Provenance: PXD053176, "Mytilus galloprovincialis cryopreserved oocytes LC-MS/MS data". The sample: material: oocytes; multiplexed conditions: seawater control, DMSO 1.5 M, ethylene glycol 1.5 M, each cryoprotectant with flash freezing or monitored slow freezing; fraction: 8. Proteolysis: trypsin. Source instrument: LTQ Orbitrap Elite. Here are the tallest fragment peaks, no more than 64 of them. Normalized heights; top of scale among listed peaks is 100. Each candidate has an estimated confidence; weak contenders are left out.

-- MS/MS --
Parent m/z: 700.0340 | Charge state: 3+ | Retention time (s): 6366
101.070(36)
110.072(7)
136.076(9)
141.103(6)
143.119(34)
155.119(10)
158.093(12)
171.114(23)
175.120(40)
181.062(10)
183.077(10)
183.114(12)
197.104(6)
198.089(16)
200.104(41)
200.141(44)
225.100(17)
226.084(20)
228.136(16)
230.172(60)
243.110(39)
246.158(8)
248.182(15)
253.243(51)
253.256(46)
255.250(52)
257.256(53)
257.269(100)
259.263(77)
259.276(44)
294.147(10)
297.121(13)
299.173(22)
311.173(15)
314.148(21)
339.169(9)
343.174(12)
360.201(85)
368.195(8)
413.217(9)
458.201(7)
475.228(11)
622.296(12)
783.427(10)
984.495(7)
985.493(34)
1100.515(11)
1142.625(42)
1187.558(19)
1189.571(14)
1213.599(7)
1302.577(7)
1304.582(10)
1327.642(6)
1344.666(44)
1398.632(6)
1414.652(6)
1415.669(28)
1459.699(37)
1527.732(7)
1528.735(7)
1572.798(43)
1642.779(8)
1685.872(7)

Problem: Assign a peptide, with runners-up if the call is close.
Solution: VAQNILDSDYK[+229.1629]FDNAR
Assignment confidence: 99%
Could also be: none found

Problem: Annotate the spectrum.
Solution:
- 136.076: imm Y
- 143.119: a2
- 158.093: y1-17
- 171.114: b2
- 175.120: y1
- 230.172: tag ion
- 246.158: y2
- 299.173: b3
- 314.148: internal AQN
- 343.174: y3-17
- 360.201: y3
- 413.217: b4
- 458.201: y4-17
- 475.228: y4
- 622.296: y5
- 783.427: internal DYK[+229.1629]F
- 1142.625: y7
- 1327.642: y9-17
- 1344.666: y9
- 1459.699: y10
- 1572.798: y11
- 1685.872: y12

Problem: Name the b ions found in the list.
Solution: b2, b3 and b4.